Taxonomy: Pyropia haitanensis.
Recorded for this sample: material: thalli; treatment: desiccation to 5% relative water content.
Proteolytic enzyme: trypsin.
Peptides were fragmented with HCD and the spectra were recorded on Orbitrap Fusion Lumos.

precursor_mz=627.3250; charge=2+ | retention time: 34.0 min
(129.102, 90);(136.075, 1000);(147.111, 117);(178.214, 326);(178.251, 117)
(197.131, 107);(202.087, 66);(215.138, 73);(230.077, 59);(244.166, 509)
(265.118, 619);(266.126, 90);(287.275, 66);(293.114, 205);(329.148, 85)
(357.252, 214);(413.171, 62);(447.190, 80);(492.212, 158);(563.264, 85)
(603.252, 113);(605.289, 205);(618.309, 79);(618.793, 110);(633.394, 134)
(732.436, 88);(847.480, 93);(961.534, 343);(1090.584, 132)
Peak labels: 147.111: y1 +K | 244.166: y2 +P | 357.252: y3 +L | 633.394: y5 +YI | 847.480: y7 +N(+0.98)V | 961.534: y8 +N | 1090.584: y9 +E | 293.114: b2 +YE | 129.102: y1-H2O | 603.252: b5-H2O | 265.118: a2 | 618.309: precursor-H2O 2+ | 230.077: int. NN(+0.98) | 329.148: int. NN(+0.98)V | 492.212: int. NN(+0.98)VY | 136.075: Y immonium
Possible sequences: {"YENN(+0.98)VYILPK": "65%", "YEN(+0.98)NVYILPK": "30%"}
Localization is not certain.
Source protein: Uncharacterized protein (I4F81_007219, A0ACC3C397)
Position in protein: 438-447